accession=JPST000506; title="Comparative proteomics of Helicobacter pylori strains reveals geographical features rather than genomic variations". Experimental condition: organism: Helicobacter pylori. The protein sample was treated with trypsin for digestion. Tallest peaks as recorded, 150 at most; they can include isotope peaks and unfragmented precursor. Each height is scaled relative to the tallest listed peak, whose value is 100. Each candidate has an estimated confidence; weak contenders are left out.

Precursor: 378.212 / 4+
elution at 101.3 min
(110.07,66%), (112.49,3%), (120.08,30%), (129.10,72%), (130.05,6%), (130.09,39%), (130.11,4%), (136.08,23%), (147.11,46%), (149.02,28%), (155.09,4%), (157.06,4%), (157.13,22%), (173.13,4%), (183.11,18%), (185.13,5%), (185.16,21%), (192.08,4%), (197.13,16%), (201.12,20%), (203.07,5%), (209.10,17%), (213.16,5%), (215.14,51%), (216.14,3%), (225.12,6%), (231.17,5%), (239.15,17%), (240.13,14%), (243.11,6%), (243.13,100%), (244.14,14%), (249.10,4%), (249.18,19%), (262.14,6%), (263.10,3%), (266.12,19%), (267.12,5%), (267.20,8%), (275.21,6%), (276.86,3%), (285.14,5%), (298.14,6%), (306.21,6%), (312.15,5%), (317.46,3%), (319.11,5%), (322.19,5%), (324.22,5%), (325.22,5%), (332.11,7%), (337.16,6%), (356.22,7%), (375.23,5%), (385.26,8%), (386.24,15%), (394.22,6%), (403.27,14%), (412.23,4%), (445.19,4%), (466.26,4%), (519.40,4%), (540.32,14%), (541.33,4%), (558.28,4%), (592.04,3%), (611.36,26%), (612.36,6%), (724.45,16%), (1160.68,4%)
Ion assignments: 147.11 y1+ +K; 275.21 y2+ +K; 403.27 y3+ +Q; 540.32 y4+ +H; 611.36 y5+ +A; 724.45 y6+ +L; 466.26 y12+++; 243.13 b2+ +IE; 356.22 b3+ +L; 558.28 b5+ +SD; 129.10 y1-H2O+; 130.09 y1-NH3+; 385.26 y3-H2O+; 386.24 y3-NH3+; 225.12 b2-H2O+; 215.14 a2+; 157.13 int. LA-CO; 173.13 int. LS-CO; 183.11 int. LS-H2O; 185.13 int. LA; 185.16 int. VL-CO; 201.12 int. LS; 203.07 int. SD; 209.10 int. AH; 213.16 int. VL; 266.12 int. HQ; 322.19 int. LAH; 332.11 int. SDE; 337.16 int. AHQ; 394.22 int. HQK; 445.19 int. ELSD; 110.07 immonium H; 130.11 y1-H2O+ iso1; 216.14 a2+ iso1; 244.14 b2+ iso1; 541.33 y4+ iso1; 612.36 y5+ iso1
Candidates:
- IELSDEVLAHQKK	99%
Modified residues: none
Calculated mass: 1508.8199 Da
Explained intensity: 72%
Bond coverage: 10 of 12
Protein: Elongation factor Ts (tsf, P55975)
Order not fixed by the main ion series: S4-D5, E6-V7